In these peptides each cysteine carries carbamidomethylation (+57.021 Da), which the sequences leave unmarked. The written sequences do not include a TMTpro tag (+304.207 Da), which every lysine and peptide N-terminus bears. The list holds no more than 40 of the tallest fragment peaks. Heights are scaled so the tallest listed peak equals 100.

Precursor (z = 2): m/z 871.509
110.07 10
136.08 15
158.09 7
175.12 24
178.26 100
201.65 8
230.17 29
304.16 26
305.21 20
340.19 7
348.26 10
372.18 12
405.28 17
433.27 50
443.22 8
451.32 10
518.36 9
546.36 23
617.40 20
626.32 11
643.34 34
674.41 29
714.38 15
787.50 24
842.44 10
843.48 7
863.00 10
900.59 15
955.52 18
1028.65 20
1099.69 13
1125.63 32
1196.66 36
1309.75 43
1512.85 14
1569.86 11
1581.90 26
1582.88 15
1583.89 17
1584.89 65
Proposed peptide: QLAGILQAPLEER - firm, 99%
Modified residues: only the fixed ones | Calculated monoisotopic mass: 1741.0059 Da | Share of listed intensity explained: 60% | Bond coverage: 10 of 12 | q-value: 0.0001 | Protein: Vacuolar protein-sorting-associated protein 36 (Vps36, Q91XD6) | Location: 248-260 | Species: Mus musculus | Observed mass: 1741.003 Da | Residues whose order the peaks leave open: P9-E11
Annotation: 158.09 y1-NH3+, 175.12 y1+, 304.16 y2+, 305.21 cleaved tag, 340.19 internal PLE, 372.18 internal LEE, 405.28 a1+, 433.27 b1+, 518.36 a2+, 546.36 b2+, 617.40 b3+, 626.32 y5-NH3+, 643.34 y5+, 674.41 b4+, 714.38 y6+, 787.50 b5+, 842.44 y7+, 863.00 precursor-NH3++, 900.59 b6+, 955.52 y8+, 1028.65 b7+, 1099.69 b8+, 1125.63 y10+, 1196.66 y11+, 1309.75 y12+

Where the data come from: Species sampled: Mus musculus. Recorded for this sample: material: heart. Cleavage enzyme: trypsin. Fragment spectra were generated by HCD and measured on Orbitrap Fusion Lumos.